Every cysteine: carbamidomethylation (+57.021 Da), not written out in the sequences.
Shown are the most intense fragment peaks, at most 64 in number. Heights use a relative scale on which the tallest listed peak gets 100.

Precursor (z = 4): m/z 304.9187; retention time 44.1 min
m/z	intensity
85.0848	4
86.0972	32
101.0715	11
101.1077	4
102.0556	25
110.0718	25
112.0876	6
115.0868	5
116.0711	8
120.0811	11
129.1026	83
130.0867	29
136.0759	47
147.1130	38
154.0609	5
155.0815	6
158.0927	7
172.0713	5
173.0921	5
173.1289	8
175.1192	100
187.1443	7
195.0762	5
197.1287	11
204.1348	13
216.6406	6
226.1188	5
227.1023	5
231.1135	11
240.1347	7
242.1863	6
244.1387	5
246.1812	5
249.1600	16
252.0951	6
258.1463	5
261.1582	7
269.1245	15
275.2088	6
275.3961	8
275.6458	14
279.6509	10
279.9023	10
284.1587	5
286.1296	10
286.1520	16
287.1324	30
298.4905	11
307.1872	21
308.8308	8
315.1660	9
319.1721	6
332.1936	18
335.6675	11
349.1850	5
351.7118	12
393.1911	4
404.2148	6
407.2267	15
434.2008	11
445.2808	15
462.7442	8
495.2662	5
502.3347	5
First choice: KEEQAENLKK 85%; else KEQEENIAKK 15%
The fragments do not clearly separate these candidates.
PTMs: none
Elemental formula: C51H89N15O19
Precursor error: -0.2 ppm
Bonds covered: 5 of 9
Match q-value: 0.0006
Protein match: Pescadillo homolog (NOP7, P53261)
Location: 577-586
Species: Saccharomyces cerevisiae
Marked peaks (top candidate): 147.1130 is y1, 275.2088 is y2, 502.3347 is y4, 351.7118 is y6++, 258.1463 is b2, 129.1026 is y1-H2O, 130.0867 is y1-NH3, 307.1872 is y5-H2O++, 407.2267 is y7-NH3++, 240.1347 is b2-H2O, 101.1077 is a1, 86.0972 is immonium L/I, 101.0715 is immonium Q, 102.0556 is immonium E

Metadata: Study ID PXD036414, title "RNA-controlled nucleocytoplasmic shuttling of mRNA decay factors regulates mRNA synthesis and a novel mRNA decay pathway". The sample is from Saccharomyces cerevisiae. The study asks how nucleocytoplasmic shuttling of the yeast mRNA decay factor Xrn1, imported by the karyopherin Kap120 through two nuclear localization sequences, controls mRNA synthesis and decay. Proteomics runs profile the interactome of FLAG-tagged Xrn1 purified from yeast. Recorded for this sample: treatment: anti-FLAG pull-down (bait Xrn1-FLAG); extract: SDS-PAGE in-gel tryptic digest. Proteins were proteolysed with trypsin. MS2 spectra: HCD, acquired on Q Exactive.